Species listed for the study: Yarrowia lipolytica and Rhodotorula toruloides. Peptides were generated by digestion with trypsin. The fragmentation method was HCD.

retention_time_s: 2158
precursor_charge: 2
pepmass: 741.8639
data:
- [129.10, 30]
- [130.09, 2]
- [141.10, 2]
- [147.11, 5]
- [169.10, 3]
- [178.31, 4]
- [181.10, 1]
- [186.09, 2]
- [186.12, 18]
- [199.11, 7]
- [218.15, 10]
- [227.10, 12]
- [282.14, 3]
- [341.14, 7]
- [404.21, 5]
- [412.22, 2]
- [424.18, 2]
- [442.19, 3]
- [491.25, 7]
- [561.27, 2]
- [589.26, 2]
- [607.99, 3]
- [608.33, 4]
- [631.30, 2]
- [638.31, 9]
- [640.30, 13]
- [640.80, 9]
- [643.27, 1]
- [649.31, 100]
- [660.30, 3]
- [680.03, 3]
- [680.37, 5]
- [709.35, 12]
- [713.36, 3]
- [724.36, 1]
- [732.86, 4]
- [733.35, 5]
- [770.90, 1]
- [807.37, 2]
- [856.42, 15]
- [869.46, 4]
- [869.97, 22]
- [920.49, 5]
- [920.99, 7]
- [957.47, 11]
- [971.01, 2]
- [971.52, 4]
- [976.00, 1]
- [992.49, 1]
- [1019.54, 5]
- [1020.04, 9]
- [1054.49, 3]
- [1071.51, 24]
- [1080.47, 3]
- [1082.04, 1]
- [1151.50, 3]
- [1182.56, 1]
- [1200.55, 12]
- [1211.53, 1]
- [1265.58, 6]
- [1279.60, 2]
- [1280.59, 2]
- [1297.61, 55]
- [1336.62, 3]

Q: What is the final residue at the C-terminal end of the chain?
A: Residue: lysine (K).

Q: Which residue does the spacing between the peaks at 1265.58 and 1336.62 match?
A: The spacing comes out at 71.04. That corresponds to alanine (A), residue mass 71.04.

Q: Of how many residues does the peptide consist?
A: A total of 14 residues.

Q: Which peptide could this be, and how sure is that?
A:
* GKPENTFAFSGEAK: 99%

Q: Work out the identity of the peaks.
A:
y1-H2O 129.10
y1-NH3 130.09
y1 147.11
b2-NH3 169.10
b2 186.12
int PE-CO 199.11
y2 218.15
int PE 227.10
int PEN 341.14
y4 404.21
b4 412.22
int PENT 442.19
y5 491.25
int PENTF 589.26
y6 638.31
y12-H2O 2+ 640.30
y12-NH3 2+ 640.80
y12 2+ 649.31
b13-NH3 2+ 660.30
y7 709.35
y13 2+ 713.36
parent-H2O 2+ 732.86
parent-NH3 2+ 733.35
y8 856.42
y9 957.47
b9 992.49
y10 1071.51
y11 1200.55
b12 1265.58
y12-H2O 1279.60
y12-H2O 13C 1280.59
y12 1297.61
b13 1336.62

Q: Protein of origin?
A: Inorganic pyrophosphatase (RHTO0S_03e03224g, A0A061ATN9, Rhodotorula toruloides), residues 198 to 211 (shared; other genes: 3).

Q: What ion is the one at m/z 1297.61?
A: For m/z 1297.61, the assignment is y12: the last 12 residues (PENTFAFSGEAK), charge 1+.

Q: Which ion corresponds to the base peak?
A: m/z 649.31, ion y12 2+, the last 12 residues (PENTFAFSGEAK), charge 2+.